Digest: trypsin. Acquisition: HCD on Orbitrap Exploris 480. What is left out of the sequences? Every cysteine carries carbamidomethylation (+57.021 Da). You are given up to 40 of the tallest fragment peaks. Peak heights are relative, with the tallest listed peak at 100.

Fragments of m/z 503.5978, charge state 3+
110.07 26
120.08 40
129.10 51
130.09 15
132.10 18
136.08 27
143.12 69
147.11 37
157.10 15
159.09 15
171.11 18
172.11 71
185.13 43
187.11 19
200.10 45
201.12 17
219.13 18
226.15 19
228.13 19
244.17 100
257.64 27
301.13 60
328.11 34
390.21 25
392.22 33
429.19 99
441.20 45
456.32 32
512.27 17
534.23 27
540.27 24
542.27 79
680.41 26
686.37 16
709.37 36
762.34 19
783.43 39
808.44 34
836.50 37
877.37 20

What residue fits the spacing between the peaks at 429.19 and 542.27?
With a residue mass of 113.08, leucine or isoleucine (L/I) matches the gap of 113.08.

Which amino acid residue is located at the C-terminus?
Lysine (K).

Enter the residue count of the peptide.
13 residues.

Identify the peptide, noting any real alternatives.
YHQIPSPDDLVPK
Certainty: almost certain

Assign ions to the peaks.
immonium H (110.07); y1-H2O+ (129.10); y1-NH3+ (130.09); immonium Y (136.08); y1+ (147.11); y2-H2O+ (226.15); y2+ (244.17); b2+ (301.13); int. PDD (328.11); y7++ (392.22); b3+ (429.19); int. PDDL (441.20); y4+ (456.32); int. PDDLV (540.27); b4+ (542.27); y6+ (686.37); y7+ (783.43)

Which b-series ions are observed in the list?
b2, b3 and b4.

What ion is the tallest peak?
Ion: y2+. m/z: 244.17. Corresponds to the last 2 residues (PK), charge 1+.

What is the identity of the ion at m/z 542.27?
Ion b4+ is the peak at m/z 542.27: the first 4 residues (YHQI), charge 1+.